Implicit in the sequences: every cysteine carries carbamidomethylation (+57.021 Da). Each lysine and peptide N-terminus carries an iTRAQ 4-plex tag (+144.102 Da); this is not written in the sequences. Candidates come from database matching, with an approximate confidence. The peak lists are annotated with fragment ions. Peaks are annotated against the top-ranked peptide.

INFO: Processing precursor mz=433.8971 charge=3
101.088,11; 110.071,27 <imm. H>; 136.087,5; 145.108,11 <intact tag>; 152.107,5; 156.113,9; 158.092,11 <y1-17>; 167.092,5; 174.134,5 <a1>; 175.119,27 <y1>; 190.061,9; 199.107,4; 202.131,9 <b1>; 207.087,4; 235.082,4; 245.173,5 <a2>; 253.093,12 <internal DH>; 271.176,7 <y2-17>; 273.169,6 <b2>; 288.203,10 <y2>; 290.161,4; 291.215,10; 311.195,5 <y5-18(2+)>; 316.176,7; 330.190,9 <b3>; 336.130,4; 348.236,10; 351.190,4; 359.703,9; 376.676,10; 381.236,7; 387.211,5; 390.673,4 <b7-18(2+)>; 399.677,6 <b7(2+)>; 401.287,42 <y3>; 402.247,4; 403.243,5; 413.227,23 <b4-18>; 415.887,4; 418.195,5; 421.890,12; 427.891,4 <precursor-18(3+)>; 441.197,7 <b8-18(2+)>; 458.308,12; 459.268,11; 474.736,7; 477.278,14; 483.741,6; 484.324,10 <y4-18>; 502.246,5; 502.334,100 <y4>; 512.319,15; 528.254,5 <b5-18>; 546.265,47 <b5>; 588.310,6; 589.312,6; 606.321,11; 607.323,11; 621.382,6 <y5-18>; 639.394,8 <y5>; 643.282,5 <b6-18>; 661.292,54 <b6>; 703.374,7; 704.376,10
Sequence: GAGTDDHTLIR - 0.99
Modifications: only the fixed ones
Chemical formula: C51[13C]3H90N17[15N]O19
Calculated monoisotopic mass: 1298.6701 Da
Precursor mass error: -0.5 ppm
Intensity explained: 62%
Backbone bonds with an ion: 9 of 10
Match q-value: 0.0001
Taxon: Homo sapiens
Neutral mass: 1298.669 Da
Stretches of unproven order: T4-D5

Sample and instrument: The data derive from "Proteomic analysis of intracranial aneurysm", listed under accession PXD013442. Origin (species): Homo sapiens. Recorded for this sample: material: brain vessel tissue; groups in itraq mix: control and three intracranial aneurysm subgroups (pooled). Digestion was done with trypsin. The instrument in this experiment was LTQ Orbitrap; ions were fragmented by HCD.